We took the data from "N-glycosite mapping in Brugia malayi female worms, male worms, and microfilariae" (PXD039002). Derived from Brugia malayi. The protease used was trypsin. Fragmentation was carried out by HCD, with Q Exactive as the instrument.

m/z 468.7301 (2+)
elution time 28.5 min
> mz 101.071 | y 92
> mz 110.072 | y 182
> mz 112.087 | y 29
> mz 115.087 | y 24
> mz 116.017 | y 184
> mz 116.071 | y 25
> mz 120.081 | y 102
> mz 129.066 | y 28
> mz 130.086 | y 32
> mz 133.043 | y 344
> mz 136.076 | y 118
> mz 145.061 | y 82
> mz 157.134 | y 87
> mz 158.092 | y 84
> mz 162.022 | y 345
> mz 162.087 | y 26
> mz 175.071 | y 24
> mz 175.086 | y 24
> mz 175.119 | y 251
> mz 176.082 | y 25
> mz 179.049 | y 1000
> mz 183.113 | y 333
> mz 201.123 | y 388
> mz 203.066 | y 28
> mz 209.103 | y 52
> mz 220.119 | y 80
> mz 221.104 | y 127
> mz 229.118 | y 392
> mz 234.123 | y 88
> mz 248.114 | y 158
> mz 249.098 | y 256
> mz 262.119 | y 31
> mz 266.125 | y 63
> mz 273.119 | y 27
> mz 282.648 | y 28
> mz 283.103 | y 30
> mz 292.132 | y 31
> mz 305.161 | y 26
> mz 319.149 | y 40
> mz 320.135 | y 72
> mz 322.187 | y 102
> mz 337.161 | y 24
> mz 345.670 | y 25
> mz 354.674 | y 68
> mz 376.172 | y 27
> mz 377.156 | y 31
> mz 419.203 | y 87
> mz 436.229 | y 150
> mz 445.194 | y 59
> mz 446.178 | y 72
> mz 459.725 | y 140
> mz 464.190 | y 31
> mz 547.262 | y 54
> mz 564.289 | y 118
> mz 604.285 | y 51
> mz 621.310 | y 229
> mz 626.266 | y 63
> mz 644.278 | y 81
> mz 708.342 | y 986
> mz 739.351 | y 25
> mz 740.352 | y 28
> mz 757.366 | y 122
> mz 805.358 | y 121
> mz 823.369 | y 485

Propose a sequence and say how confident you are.
LDSGQNFR (99%)

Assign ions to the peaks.
175.119 y1, 322.187 y2, 436.229 y3, 564.289 y4, 282.648 y4++, 621.310 y5, 708.342 y6, 354.674 y6++, 823.369 y7, 229.118 b2, 158.092 y1-NH3, 305.161 y2-NH3, 419.203 y3-NH3, 547.262 y4-NH3, 604.285 y5-NH3, 345.670 y6-H2O++, 805.358 y7-H2O, 201.123 a2, 459.725 prec-H2O++, 145.061 internal SG, 175.071 internal DS-CO, 203.066 internal DS, 234.123 internal NF-CO, 262.119 internal NF, 273.119 internal SGQ, 101.071 immonium Q, 112.087 immonium R-NH3, 120.081 immonium F

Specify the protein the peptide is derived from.
Sigma non-opioid intracellular receptor 1 (Bm6239, A0A0I9R306), residues 173 to 180.

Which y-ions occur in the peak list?
y1, y2, y3, y4, y5, y6 and y7.